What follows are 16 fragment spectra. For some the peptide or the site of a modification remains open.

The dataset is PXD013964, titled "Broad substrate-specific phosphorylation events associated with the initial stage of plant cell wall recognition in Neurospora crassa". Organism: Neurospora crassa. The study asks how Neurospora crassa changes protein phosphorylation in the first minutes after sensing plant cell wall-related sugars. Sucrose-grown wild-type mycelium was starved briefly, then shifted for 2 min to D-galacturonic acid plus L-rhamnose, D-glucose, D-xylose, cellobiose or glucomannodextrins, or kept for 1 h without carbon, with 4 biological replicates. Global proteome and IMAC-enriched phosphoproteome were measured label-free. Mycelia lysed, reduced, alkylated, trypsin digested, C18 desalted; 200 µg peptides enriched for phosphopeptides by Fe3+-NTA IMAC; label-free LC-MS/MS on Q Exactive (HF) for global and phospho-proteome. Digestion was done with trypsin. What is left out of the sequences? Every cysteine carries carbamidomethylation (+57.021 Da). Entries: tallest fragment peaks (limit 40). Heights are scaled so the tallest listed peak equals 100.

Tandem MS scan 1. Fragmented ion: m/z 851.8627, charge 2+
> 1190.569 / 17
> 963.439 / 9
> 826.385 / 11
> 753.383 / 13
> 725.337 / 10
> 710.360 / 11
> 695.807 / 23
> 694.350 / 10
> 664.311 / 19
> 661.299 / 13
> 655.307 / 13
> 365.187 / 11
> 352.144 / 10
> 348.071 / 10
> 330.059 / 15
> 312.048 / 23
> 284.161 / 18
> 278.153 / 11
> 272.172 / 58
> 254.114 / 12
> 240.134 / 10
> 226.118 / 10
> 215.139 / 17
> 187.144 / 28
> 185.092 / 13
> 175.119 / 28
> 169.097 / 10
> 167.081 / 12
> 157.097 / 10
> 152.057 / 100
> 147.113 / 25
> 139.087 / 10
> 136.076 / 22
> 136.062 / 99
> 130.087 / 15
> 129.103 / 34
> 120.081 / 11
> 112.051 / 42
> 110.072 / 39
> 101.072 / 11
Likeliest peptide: TLS(ph)PSSSHTSLCSMK [98%]
Modifications: phosphorylation on S3 | Bonds covered: 8 of 14 | Measured neutral mass: 1701.711 Da
Annotated peaks: 110.07 imm. H; 129.10 y1-H2O; 130.09 y1-NH3; 147.11 y1; 187.14 a2; 215.14 b2; 278.15 y2; 284.16 b3-H3PO4; 365.19 y3; 661.30 y12(2+); 664.31 b13-H3PO4(2+); 695.81 y13-H3PO4(2+); 725.34 y6; 826.39 y7; 963.44 y8

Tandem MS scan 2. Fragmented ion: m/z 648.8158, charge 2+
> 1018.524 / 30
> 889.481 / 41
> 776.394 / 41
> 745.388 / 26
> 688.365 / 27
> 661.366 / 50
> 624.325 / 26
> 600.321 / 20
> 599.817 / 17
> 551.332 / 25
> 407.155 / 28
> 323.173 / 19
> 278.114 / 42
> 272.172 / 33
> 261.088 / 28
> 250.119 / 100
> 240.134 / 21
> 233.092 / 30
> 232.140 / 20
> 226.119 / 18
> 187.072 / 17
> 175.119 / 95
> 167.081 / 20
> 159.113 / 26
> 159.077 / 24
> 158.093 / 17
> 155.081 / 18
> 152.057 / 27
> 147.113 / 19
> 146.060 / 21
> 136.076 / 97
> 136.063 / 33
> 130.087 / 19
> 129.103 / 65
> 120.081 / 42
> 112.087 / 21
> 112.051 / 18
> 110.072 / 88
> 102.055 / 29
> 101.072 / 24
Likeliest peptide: NYEIDTNTIGR picked at isotope +1 [90%]
Modifications: none | Bonds covered: 6 of 10 | Measured neutral mass: 1295.617 Da (M+1 peak)
Annotated peaks: 102.06 imm. E; 112.09 imm. R-NH3; 136.08 imm. Y; 158.09 y1-NH3; 175.12 y1; 232.14 y2; 250.12 a2; 261.09 b2-NH3; 278.11 b2; 407.16 b3; 661.37 y6; 776.39 y7; 889.48 y8; 1018.52 y9

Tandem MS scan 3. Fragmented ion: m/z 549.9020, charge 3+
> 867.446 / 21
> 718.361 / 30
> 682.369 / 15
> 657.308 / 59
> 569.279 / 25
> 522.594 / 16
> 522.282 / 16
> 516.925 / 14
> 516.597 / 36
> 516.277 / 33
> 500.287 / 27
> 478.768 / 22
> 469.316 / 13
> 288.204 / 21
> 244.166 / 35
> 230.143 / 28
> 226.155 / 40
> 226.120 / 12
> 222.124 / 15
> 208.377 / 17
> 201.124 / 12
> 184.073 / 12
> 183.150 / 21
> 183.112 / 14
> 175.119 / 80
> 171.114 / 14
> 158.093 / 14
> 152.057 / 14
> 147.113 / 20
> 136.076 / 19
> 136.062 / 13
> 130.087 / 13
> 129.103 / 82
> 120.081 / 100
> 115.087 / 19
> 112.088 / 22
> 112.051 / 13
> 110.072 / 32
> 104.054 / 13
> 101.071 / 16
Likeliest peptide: EVNS(ph)PTMFNMELR [40%]; else GHDGPIQGCQET(ph)IR [10%]; else EVNSPT(ph)MFNMELR [5%]; else another sequence or form [45%]
Measured neutral mass: 1646.684 Da
Annotated peaks, assuming the first: 104.05 imm. M; 112.09 imm. R-NH3; 120.08 imm. F; 158.09 y1-NH3; 175.12 y1; 201.12 a2; 288.20 y2

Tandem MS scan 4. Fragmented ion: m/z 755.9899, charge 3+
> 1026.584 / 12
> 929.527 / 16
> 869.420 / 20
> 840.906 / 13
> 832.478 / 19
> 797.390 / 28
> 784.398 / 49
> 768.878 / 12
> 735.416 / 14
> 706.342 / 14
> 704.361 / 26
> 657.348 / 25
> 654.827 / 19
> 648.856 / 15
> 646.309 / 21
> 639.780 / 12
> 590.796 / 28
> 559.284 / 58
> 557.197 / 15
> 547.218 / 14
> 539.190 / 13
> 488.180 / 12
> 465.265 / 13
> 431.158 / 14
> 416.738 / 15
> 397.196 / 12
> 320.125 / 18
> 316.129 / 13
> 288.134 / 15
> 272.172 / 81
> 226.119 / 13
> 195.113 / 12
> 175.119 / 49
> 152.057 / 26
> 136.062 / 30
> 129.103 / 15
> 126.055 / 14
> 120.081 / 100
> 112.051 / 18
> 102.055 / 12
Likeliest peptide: (pyro)-QGFDGSGEVQGRNS(ph)PQPASER [99%]
Modifications: cyclisation to pyroglutamate on the N-terminus and phosphorylation on S14 | Bonds covered: 7 of 20 | Measured neutral mass: 2264.948 Da
Annotated peaks: 102.06 imm. E; 120.08 imm. F; 175.12 y1; 226.12 PQ internal; 288.13 a3; 316.13 b3; 320.13 GFD internal; 431.16 b4; 488.18 b5; 557.20 b6-H2O; 559.28 y5; 590.80 y11-H3PO4(2+); 639.78 y11(2+); 654.83 y12-H3PO4(2+); 704.36 y13-H3PO4(2+); 768.88 y14-H3PO4(2+); 784.40 y7; 797.39 y15-H3PO4(2+); 840.91 y16-H3PO4(2+); 869.42 y17-H3PO4(2+)

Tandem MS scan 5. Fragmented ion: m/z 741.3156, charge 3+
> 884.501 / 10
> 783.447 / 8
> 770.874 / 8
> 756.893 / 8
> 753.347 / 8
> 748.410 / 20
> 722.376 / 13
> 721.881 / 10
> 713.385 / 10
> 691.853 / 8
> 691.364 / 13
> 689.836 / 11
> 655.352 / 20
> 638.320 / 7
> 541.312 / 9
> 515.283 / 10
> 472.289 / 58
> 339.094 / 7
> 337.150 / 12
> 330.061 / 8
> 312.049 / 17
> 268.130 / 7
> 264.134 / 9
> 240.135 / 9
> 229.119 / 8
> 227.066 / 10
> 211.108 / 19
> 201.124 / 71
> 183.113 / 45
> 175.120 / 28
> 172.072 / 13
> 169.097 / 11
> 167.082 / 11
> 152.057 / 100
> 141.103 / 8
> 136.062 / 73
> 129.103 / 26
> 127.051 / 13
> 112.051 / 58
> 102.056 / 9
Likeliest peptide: EVGNDS(ph)PSTTTATKNS(ph)PSLR [90%]
Modifications: phosphorylation on S6 and phosphorylation on S16 | Bonds covered: 4 of 19 | Measured neutral mass: 2220.925 Da
Annotated peaks: 102.06 a1; 175.12 y1; 201.12 a2; 211.11 b2-H2O; 229.12 b2; 268.13 b3-H2O; 472.29 y4; 541.31 y5-H3PO4; 655.35 y6-H3PO4; 721.88 y14-H3PO4(2+); 722.38 y14-H3PO4(2+) 13C; 770.87 y14(2+); 783.45 y7-H3PO4; 884.50 y8-H3PO4

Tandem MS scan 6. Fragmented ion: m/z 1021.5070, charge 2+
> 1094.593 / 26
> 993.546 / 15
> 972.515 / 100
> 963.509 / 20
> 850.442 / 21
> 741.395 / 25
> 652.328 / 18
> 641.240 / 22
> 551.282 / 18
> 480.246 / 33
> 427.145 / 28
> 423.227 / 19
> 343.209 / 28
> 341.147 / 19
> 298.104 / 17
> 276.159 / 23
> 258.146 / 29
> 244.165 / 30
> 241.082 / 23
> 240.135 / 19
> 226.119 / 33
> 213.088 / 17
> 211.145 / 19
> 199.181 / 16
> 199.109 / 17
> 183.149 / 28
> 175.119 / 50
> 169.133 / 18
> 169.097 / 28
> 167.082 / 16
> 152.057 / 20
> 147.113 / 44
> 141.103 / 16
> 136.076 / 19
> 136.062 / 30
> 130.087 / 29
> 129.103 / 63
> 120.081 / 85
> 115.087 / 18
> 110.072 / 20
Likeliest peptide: T(ph)GSTAGGRPIITPTTAGFEK [35%]; else TGST(ph)AGGRPIITPTTAGFEK [30%]; else TGS(ph)TAGGRPIITPTTAGFEK [20%]; else TGSTAGGRPIIT(ph)PTTAGFEK [5%]
The doubt is over which residue is modified.
Measured neutral mass: 2040.999 Da
Annotated peaks, assuming the first: 120.08 imm. F; 129.10 y1-H2O; 130.09 y1-NH3; 147.11 y1; 183.15 PI-CO internal; 199.11 TP internal; 211.15 PI internal; 258.15 y2-H2O; 276.16 y2; 423.23 y3; 480.25 y4; 551.28 y5; 652.33 y6; 850.44 y8; 972.52 p-H3PO4(2+); 993.55 b11-H3PO4; 1094.59 b12-H3PO4

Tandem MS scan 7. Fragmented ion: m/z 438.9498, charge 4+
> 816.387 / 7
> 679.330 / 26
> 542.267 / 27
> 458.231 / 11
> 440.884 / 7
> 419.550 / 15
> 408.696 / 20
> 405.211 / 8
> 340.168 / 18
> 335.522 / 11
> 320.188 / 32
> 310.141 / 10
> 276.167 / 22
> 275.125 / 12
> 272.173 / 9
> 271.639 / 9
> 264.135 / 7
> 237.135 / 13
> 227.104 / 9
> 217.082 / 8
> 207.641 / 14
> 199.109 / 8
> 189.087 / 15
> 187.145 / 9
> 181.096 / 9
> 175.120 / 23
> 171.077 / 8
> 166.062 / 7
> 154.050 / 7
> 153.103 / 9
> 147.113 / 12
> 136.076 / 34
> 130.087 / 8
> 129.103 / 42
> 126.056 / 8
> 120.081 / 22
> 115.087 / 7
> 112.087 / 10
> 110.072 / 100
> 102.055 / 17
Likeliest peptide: SET(ph)PETIVHHHETR [85%]; else SETPET(ph)IVHHHETR [10%]
The doubt is over which residue is modified.
Modifications: phosphorylation on T3 | Bonds covered: 8 of 13 | Measured neutral mass: 1751.770 Da
Annotated peaks, assuming the first: 102.06 imm. E; 110.07 imm. H; 112.09 imm. R-NH3; 175.12 y1; 189.09 a2; 199.11 PE-CO internal; 217.08 b2; 227.10 PE internal; 237.14 VH internal; 271.64 y4(2+); 275.13 HH internal; 276.17 y2; 340.17 y5(2+); 405.21 y3; 408.70 y6(2+); 458.23 y7(2+); 542.27 y4; 679.33 y5; 816.39 y6

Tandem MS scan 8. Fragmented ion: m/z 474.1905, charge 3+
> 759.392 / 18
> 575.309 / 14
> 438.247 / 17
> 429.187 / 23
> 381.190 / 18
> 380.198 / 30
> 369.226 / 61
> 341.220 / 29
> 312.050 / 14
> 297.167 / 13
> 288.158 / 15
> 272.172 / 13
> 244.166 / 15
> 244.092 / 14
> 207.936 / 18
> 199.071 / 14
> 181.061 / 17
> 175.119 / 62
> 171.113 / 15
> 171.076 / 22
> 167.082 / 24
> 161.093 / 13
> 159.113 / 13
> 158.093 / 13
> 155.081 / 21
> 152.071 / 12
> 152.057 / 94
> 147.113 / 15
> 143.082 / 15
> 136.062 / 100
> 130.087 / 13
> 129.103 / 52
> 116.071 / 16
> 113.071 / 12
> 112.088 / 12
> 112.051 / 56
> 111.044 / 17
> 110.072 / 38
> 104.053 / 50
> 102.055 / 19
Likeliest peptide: EDMSTPSHS(ph)PPR [98%]
Modifications: phosphorylation on S9 | Bonds covered: 4 of 11 | Measured neutral mass: 1419.550 Da
Annotated peaks: 102.06 a1; 104.05 imm. M; 110.07 imm. H; 112.09 imm. R-NH3; 158.09 y1-NH3; 175.12 y1; 272.17 y2; 288.16 y5-H3PO4(2+); 369.23 y3; 380.20 y7-H3PO4(2+); 429.19 y7(2+); 438.25 y4-H3PO4; 575.31 y5-H3PO4; 759.39 y7-H3PO4

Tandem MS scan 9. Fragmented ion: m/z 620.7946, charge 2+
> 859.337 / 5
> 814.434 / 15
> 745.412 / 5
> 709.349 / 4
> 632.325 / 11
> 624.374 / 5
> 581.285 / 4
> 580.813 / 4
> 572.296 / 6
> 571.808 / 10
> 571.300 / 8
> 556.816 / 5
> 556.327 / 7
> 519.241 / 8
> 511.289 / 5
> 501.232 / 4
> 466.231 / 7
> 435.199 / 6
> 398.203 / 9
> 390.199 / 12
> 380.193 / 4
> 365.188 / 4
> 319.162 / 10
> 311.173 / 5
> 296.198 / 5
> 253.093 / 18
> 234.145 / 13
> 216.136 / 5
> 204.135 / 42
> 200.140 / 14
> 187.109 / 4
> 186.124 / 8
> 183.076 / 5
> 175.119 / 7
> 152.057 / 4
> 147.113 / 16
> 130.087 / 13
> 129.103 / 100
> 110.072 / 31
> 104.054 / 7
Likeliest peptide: (ac)-SAKS(ph)ILEADGK [85%]; else (ac)-S(ph)AKSILEADGK [15%]
The doubt is over which residue is modified.
Modifications: acetylation on the N-terminus and phosphorylation on S4 | Bonds covered: 7 of 10 | Measured neutral mass: 1239.575 Da
Annotated peaks, assuming the first: 129.10 y1-H2O; 130.09 y1-NH3; 147.11 y1; 183.08 b2-H2O; 186.12 y2-H2O; 187.11 y2-NH3; 204.14 y2; 311.17 b3-H2O; 319.16 y3; 390.20 y4; 398.20 b4-H3PO4; 501.23 y5-H2O; 511.29 b5-H3PO4; 519.24 y5; 571.81 p-H3PO4(2+); 624.37 b6-H3PO4; 632.33 y6; 745.41 y7; 814.43 y8-H3PO4

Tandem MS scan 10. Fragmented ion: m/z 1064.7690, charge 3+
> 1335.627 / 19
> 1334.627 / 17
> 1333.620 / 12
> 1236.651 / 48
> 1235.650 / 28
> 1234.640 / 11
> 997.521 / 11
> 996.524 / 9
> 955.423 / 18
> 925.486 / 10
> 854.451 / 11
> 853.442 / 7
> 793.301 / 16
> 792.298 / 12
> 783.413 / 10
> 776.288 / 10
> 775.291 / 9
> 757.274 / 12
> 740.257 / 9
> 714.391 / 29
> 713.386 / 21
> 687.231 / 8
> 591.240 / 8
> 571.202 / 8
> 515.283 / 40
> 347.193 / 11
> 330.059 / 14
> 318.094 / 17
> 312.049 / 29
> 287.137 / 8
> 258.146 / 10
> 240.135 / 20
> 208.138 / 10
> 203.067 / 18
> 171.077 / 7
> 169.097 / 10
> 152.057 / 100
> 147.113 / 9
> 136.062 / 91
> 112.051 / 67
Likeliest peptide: AGGGGS(ph)VSGSGVGGPGSAAGGGDGGGSNEPGSEGSHER [15%]; else AGGGGSVS(ph)GSGVGGPGSAAGGGDGGGSNEPGSEGSHER [15%]; else AGGGGSVSGSGVGGPGSAAGGGDGGGS(ph)NEPGSEGSHER [15%]; else AGGGGSVSGSGVGGPGS(ph)AAGGGDGGGSNEPGSEGSHER [5%]; else another sequence or form [50%]
The doubt is over which residue is modified.
Measured neutral mass: 3191.285 Da
Annotated peaks, assuming the first: 287.14 y2-NH3; 591.24 y11-NH3(2+); 955.42 y9

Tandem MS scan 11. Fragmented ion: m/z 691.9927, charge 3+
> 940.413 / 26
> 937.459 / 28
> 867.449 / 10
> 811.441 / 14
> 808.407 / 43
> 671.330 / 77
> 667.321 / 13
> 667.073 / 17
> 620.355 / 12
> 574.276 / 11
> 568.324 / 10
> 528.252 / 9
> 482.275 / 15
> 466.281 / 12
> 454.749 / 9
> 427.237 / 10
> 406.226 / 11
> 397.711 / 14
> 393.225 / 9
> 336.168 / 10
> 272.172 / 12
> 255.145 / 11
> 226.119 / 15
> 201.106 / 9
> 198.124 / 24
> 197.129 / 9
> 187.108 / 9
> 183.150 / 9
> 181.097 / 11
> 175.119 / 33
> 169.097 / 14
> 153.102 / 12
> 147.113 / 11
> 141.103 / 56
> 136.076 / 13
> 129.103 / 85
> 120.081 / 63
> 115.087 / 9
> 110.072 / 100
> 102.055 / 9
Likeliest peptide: KDTRLS(ph)QPMEGMNLFAR [55%]; else KDT(ph)RLSQPMEGMNLFAR [35%]
The doubt is over which residue is modified.
Measured neutral mass: 2072.956 Da
Annotated peaks, assuming the first: 102.06 imm. E; 120.08 imm. F; 175.12 y1; 226.12 b2-H2O; 393.23 y3; 406.23 b7-H3PO4(2+); 454.75 b8-H3PO4(2+); 574.28 y10-H2O(2+); 620.36 y5; 808.41 y7; 811.44 b7-H3PO4; 937.46 y8

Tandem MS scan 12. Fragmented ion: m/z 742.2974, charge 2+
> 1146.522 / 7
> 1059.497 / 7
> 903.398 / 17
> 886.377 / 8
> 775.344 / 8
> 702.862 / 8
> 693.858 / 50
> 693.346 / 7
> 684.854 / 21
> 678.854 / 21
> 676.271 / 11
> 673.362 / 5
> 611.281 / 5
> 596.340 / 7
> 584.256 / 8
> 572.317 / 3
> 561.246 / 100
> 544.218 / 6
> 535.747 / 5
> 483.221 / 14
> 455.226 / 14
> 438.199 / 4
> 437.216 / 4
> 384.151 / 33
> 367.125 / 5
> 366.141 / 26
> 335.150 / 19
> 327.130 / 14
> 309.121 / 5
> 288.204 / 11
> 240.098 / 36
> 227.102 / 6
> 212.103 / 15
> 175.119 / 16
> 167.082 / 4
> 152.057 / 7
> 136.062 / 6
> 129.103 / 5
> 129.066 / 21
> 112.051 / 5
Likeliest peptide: (ac)-S(ph)QSGVQVDPECR [95%]
Modifications: acetylation on the N-terminus and phosphorylation on S1 | Bonds covered: 8 of 11 | Measured neutral mass: 1482.580 Da
Annotated peaks: 175.12 y1; 227.10 PE internal; 240.10 b2-H3PO4; 327.13 b3-H3PO4; 335.15 y2; 384.15 b4-H3PO4; 483.22 b5-H3PO4; 544.22 y4-NH3; 561.25 y4; 611.28 b6-H3PO4; 676.27 y5; 775.34 y6; 886.38 y7-NH3; 903.40 y7; 1059.50 y9; 1146.52 y10

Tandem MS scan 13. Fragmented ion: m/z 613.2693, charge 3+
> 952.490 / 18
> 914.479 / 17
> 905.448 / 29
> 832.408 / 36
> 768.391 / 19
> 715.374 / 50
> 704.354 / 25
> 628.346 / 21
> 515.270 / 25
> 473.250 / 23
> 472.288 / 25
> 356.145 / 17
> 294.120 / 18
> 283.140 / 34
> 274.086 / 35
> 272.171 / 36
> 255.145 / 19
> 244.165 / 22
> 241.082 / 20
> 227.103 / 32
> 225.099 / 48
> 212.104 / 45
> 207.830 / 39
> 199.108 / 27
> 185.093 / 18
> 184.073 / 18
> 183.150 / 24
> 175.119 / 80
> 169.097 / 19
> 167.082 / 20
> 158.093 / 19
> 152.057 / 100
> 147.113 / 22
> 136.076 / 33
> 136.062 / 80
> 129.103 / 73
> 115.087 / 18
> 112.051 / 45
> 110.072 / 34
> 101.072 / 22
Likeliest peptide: GM(ox)S(ph)MPIPNAQGADVTPR [80%]; else GMS(ph)M(ox)PIPNAQGADVTPR [10%]
The doubt is over which residue is modified.
Measured neutral mass: 1836.786 Da
Annotated peaks, assuming the first: 101.07 imm. Q; 158.09 y1-NH3; 175.12 y1; 255.15 y2-NH3; 272.17 y2; 274.09 b3-H3PO4; 283.14 PNA internal; 472.29 y4; 715.37 y7; 768.39 y15-H3PO4(2+)

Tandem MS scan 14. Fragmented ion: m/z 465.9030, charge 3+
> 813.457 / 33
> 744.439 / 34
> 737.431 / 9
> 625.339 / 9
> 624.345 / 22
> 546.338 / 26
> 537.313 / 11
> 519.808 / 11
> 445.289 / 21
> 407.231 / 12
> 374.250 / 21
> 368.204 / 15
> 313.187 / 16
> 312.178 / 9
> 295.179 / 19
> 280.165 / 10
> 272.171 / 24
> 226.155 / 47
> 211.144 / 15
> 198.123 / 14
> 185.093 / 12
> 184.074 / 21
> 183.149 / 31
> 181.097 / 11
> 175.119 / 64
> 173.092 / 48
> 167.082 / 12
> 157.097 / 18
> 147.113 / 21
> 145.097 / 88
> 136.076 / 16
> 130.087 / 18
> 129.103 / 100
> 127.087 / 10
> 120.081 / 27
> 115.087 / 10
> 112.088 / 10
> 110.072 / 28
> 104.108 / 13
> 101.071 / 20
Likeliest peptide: TASPKS(ph)PTTAAKR [99%]
Modifications: phosphorylation on S6 | Bonds covered: 6 of 12 | Measured neutral mass: 1394.687 Da
Annotated peaks: 112.09 imm. R-NH3; 145.10 a2; 173.09 b2; 175.12 y1; 295.18 SPK-H2O internal; 313.19 SPK internal; 374.25 y3; 407.23 y8-H3PO4(2+); 445.29 y4; 519.81 y10-H3PO4(2+); 546.34 y5; 744.44 y7; 813.46 y8-H3PO4

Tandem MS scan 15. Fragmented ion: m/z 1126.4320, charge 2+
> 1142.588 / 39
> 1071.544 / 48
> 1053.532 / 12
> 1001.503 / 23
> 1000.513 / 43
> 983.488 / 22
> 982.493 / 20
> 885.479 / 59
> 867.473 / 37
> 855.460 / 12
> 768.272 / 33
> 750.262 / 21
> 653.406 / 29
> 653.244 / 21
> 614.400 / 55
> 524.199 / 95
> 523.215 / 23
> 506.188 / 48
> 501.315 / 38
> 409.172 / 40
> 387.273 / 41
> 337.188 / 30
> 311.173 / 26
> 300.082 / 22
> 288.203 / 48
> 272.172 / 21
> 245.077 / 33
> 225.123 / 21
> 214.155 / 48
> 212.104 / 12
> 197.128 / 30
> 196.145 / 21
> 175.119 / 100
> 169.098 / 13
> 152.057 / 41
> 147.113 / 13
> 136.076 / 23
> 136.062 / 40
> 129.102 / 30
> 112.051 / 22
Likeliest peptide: QLS(ph)DDEDEAADSS(ph)DLNVLR [50%]; else QLS(ph)DDEDEAADS(ph)SDLNVLR [45%]
The doubt is over which residue is modified.
Measured neutral mass: 2250.849 Da
Annotated peaks, assuming the first: 175.12 y1; 214.16 a2; 225.12 b2-NH3; 245.08 DE internal; 288.20 y2; 311.17 b3-H3PO4; 387.27 y3; 501.32 y4; 614.40 y5; 885.48 y8-H3PO4; 1000.51 y9-H3PO4; 1071.54 y10-H3PO4; 1142.59 y11-H3PO4

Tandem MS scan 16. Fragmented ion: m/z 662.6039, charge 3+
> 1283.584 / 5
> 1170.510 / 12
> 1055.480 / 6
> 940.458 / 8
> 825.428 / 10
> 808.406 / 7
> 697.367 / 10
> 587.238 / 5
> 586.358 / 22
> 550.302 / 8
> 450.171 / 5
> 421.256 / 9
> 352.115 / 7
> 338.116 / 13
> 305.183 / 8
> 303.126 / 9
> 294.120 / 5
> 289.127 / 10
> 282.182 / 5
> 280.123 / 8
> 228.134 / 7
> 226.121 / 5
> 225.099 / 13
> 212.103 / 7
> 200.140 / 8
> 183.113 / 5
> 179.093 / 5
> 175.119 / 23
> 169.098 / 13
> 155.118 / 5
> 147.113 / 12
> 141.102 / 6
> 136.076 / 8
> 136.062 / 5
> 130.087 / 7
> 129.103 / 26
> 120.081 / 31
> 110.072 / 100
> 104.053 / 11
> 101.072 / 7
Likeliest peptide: HSS(ph)SSHLDDDQFEFVR [40%]; else HSSSS(ph)HLDDDQFEFVR [30%]; else HSSS(ph)SHLDDDQFEFVR [25%]
The doubt is over which residue is modified.
Measured neutral mass: 1984.790 Da
Annotated peaks, assuming the first: 101.07 imm. Q; 110.07 imm. H; 120.08 imm. F; 175.12 y1; 225.10 b2; 294.12 b3-H3PO4; 303.13 b6-H3PO4(2+); 352.12 b6(2+); 421.26 y3; 550.30 y4; 697.37 y5; 808.41 y6-NH3; 825.43 y6; 940.46 y7; 1055.48 y8; 1170.51 y9; 1283.58 y10